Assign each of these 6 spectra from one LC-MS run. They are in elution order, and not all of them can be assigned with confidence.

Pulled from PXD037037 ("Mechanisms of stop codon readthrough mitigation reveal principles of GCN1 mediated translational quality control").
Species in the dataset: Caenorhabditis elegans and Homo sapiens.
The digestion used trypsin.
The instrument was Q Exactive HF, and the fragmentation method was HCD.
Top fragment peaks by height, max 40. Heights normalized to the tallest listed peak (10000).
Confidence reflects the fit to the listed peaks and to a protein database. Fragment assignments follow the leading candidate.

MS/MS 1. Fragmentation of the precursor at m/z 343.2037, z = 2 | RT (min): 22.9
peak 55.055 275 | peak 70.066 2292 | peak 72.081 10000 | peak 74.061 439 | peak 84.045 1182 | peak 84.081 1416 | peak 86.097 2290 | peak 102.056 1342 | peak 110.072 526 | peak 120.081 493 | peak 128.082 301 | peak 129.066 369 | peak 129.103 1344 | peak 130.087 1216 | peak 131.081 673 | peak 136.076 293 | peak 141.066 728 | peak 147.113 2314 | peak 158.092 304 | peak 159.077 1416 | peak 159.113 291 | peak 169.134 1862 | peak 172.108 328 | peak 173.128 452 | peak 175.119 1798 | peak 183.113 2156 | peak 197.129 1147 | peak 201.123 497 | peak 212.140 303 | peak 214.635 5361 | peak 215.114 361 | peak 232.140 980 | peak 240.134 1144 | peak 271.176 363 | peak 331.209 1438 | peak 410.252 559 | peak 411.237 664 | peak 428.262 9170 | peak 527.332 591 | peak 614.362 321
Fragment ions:
ion	m/z
y(1) +R	175.119
y(2) +G	232.140
y(3) +V	331.209
y(4) +P	428.262
y(4)++	214.635
y(5) +V	527.332
y(6) +S	614.362
b(2) +AS	159.077
y(1)-NH3	158.092
y(2)-NH3	215.114
y(4)-H2O	410.252
y(4)-NH3	411.237
b(2)-H2O	141.066
b(3)-H2O	240.134
a(2)	131.081
int(VP-CO)	169.134
int(VP)	197.129
imm(P)	70.066
imm(V)	72.081
Possible identities:
#1 ASVPVGR [0.95]
Modifications: none
Precursor mass error: +1.4 ppm
Intensity explained: 69%
Organism: Caenorhabditis elegans
Neutral mass: 684.393 Da

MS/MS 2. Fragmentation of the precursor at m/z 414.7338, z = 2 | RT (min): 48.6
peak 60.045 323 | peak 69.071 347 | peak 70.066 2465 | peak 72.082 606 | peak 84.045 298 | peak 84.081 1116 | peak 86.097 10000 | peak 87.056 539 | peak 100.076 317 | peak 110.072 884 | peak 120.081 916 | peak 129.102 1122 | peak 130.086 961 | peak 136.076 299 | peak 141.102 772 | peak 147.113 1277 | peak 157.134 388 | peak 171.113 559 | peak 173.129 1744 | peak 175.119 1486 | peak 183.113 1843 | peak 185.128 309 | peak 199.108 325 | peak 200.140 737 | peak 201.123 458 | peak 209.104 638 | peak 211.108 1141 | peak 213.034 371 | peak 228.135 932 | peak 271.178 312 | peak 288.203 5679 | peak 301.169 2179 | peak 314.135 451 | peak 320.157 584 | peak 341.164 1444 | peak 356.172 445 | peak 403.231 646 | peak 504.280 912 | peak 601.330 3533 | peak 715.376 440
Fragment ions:
ion	m/z
y(1) +R	175.119
y(2) +L	288.203
y(3) +D	403.231
y(4) +T	504.280
y(5) +P	601.330
y(5)++	301.169
y(6) +N	715.376
b(2) +IN	228.135
y(2)-NH3	271.178
b(2)-NH3	211.108
a(2)	200.140
int(PT-CO)	171.113
int(PT)	199.108
int(PTD)	314.135
imm(P)	70.066
imm(L/I)	86.097
imm(N)	87.056
Possible identities:
#1 INPTDLR [0.95]
Modifications: none
Precursor mass error: +3.5 ppm
Intensity explained: 65%
Neutral mass: 827.453 Da

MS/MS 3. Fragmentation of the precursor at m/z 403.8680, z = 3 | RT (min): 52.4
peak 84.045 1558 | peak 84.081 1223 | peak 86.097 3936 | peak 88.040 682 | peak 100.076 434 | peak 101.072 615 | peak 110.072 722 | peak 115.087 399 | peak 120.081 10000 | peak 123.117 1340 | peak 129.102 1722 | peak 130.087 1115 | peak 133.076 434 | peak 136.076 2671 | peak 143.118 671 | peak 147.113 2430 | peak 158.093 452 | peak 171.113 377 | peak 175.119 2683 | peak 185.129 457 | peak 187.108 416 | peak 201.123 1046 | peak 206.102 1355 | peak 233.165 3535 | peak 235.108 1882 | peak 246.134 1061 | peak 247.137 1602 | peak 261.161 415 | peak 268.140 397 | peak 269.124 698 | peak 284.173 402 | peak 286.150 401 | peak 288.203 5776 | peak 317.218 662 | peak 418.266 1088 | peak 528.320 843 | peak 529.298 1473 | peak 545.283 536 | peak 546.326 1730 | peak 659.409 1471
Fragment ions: no assignments
Possible identities: none found
Neutral mass: 1208.582 Da

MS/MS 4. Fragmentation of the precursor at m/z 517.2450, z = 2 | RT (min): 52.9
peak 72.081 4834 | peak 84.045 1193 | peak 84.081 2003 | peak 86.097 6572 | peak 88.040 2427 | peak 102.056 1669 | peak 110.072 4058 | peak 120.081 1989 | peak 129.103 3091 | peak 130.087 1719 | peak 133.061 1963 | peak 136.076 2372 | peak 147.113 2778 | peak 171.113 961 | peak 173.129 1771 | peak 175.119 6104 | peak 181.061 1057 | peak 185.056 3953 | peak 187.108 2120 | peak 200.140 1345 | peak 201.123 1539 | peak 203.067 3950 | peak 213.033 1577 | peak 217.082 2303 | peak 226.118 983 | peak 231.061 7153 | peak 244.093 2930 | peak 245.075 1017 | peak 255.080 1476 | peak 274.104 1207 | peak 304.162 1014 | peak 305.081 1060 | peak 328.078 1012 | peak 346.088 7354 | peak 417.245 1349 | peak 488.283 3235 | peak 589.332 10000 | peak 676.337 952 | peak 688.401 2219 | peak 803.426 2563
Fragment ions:
ion	m/z
y(1) +R	175.119
y(2) +E	304.162
y(3) +L	417.245
y(4) +A	488.283
y(5) +T	589.332
y(6) +V	688.401
y(7) +D	803.426
b(2) +DD	231.061
b(3) +D	346.088
b(3)-H2O	328.078
a(1)	88.040
a(2)	203.067
int(VT-CO)	173.129
int(VT)	201.123
imm(V)	72.081
imm(E-H2O)	84.045
imm(L/I)	86.097
imm(E)	102.056
Possible identities:
#1 DDDVTALER [0.98]
Modifications: none
Precursor mass error: +3.0 ppm
Intensity explained: 61%
Organism: Caenorhabditis elegans
Neutral mass: 1032.475 Da

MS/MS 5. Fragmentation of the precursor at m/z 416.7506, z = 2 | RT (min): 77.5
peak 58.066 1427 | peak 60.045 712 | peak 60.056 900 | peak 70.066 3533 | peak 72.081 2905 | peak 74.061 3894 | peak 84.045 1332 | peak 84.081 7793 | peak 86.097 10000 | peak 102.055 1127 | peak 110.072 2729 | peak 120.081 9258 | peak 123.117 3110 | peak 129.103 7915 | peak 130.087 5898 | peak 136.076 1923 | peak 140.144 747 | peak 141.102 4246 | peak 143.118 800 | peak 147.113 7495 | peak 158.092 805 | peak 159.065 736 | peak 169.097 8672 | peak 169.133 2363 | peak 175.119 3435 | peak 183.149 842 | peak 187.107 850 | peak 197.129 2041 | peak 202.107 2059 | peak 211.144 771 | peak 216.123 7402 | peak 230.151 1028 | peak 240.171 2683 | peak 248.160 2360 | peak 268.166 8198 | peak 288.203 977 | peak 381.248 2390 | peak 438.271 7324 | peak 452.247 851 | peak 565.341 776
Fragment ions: no assignments
Possible identities: none found
Neutral mass: 831.487 Da

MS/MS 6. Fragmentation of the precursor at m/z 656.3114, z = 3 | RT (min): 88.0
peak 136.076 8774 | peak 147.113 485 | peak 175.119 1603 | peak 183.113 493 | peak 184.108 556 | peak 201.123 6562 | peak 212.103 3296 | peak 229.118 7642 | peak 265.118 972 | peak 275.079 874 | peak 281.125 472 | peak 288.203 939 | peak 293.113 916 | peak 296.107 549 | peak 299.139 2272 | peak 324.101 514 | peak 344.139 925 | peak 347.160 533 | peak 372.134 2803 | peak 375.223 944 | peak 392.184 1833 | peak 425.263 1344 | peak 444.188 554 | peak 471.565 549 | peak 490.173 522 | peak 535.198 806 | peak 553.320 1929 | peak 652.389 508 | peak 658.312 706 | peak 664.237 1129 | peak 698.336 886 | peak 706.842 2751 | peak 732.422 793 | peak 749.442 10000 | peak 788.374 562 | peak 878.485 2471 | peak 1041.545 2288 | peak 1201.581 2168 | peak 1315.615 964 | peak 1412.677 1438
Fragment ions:
ion	m/z
y(1) +R	175.119
y(11)	1315.615
y(11)++	658.312
y(12) +P	1412.677
y(12)++	706.842
b(2) +DL	229.118
b(3) +D	344.139
y(12)-NH3++	698.336
a(2)	201.123
int(PN-CO)	184.108
int(PN)	212.103
int(DLY)	392.184
imm(Y)	136.076
Possible identities:
#1 DLDPNPGDLYPESLEHR [0.60]
Neutral mass: 1965.912 Da